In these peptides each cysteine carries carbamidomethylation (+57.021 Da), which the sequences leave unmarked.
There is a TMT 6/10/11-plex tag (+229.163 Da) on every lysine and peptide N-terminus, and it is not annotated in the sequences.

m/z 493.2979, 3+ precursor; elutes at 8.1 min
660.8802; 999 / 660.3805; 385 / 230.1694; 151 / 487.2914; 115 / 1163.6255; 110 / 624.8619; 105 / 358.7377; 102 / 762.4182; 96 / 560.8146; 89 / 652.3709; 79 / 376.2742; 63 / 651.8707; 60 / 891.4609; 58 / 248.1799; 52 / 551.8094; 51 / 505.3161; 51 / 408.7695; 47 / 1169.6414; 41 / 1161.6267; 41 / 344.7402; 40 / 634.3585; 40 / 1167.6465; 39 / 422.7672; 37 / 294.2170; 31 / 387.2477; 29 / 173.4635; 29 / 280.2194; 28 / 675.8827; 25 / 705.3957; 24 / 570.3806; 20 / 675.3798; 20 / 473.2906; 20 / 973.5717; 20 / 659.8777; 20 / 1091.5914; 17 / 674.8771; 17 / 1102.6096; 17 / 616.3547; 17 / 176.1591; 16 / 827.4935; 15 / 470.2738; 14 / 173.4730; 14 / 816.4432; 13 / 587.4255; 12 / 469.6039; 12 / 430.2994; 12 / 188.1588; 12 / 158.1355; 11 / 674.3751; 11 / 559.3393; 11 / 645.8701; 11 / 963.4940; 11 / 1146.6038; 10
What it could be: {"KEGAEEK": "99%"}
Modifications: only the fixed ones | Precursor error: -2.5 ppm | Explained intensity: 28% | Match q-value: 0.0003 | Protein's organism: Chaetomium thermophilum | Measured neutral mass: 1476.872 Da
Annotation: 230.1694: tag ion | 294.2170: b1^2+ | 358.7377: b2^2+ | 376.2742: y1 | 387.2477: b3^2+ | 422.7672: b4^2+ | 487.2914: b5^2+ | 505.3161: y2 | 551.8094: b6^2+ | 587.4255: b1 | 616.3547: y3-18 | 634.3585: y3 | 705.3957: y4 | 762.4182: y5 | 827.4935: b4-17 | 891.4609: y6 | 973.5717: b5 | 1102.6096: b6

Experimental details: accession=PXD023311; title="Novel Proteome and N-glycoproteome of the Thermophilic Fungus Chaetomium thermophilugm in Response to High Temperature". The sample derives from Thermochaetoides thermophila. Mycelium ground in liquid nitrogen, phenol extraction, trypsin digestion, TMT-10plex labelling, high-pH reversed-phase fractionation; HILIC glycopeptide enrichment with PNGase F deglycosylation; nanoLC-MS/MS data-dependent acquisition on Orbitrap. The sample: strain: CGMCC 3.17990; material: mycelium; medium: CCM medium; time: 3 days growth; temperature: 30, 50 and 55 °C mixed in one TMT set; fraction: 8. Protease for the digest: trypsin. Fragmentation by HCD; spectra measured on Q Exactive Plus.